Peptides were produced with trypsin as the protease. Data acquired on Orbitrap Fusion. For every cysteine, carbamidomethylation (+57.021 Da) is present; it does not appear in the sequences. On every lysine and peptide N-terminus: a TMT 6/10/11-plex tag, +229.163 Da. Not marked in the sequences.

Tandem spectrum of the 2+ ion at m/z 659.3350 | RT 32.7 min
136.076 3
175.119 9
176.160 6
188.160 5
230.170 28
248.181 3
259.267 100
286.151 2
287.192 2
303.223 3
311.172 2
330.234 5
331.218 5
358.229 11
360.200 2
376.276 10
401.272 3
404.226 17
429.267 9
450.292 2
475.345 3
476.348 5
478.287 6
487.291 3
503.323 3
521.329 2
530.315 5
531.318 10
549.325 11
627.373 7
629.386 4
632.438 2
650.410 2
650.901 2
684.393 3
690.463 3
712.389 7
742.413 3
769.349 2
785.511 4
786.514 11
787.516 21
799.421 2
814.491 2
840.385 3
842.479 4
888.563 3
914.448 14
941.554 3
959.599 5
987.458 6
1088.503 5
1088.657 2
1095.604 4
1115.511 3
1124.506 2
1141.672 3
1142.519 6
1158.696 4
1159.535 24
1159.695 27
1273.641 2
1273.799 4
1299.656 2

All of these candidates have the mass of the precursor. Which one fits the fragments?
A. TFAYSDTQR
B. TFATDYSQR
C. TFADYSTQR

Answer: A
Match counts for b and y ions: 11 for A, 7 for B and 9 for C.

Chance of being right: 0.99
What each peak is: 136.08 imm(Y), 175.12 y1, 230.17 intact tag, 286.15 y2-NH3, 303.22 a1, 331.22 b1, 404.23 y3, 450.29 a2, 478.29 b2, 521.33 a3, 531.32 b3-H2O, 549.33 b3, 684.39 a4, 712.39 b4, 769.35 y6, 799.42 b5, 840.39 y7, 914.45 b6, 987.46 y8